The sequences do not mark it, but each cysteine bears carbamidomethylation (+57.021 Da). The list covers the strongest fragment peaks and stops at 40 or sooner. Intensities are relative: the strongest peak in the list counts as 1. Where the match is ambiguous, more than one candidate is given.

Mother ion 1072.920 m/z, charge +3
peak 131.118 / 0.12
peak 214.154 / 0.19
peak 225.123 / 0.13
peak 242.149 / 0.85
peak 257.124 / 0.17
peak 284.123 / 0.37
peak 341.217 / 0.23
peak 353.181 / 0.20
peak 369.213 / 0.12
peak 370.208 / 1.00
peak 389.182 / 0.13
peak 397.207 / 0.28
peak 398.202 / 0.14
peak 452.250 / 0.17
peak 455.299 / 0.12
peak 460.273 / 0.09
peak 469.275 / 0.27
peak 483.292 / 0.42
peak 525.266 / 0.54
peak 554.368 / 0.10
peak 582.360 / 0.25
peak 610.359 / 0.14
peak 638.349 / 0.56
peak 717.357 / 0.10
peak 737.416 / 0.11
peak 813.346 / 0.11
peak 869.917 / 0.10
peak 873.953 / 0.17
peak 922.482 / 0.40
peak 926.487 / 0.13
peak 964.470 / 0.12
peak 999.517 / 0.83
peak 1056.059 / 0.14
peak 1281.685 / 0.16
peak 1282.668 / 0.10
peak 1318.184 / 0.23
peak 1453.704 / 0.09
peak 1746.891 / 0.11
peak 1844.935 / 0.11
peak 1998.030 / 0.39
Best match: IQQIVPADIQLPGPPPVGDAATEHQALAELK - very likely
Chemical formula: C144H234N38O45
Intensity explained: 82%
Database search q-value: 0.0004
Measured neutral mass: 3215.738 Da
Residues whose order the peaks leave open: I1-Q2, P6-Q10, P12-G13, P15-D19, A20-L27, A28-K31
Peak annotations: 214.15 -> a(2) | 225.12 -> b(2)-NH3 | 242.15 -> b(2) | 257.12 -> internal QQ | 284.12 -> internal PAD | 341.22 -> internal QIV | 353.18 -> b(3)-NH3 | 370.21 -> b(3) | 397.21 -> internal PADI | 455.30 -> a(4) | 460.27 -> y(4) | 469.28 -> internal QQIV | 483.29 -> b(4) | 525.27 -> internal PADIQ | 554.37 -> a(5) | 582.36 -> b(5) | 638.35 -> internal PADIQL | 873.95 -> y(17)++ | 922.48 -> y(18)++ | 999.52 -> y(20)++ | 1056.06 -> y(21)++ | 1281.69 -> y(12) | 1318.18 -> y(26)++ | 1746.89 -> y(17) | 1998.03 -> y(20)

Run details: The digesting enzyme was trypsin. The mass spectrometer used was Q Exactive, with HCD as the fragmentation method.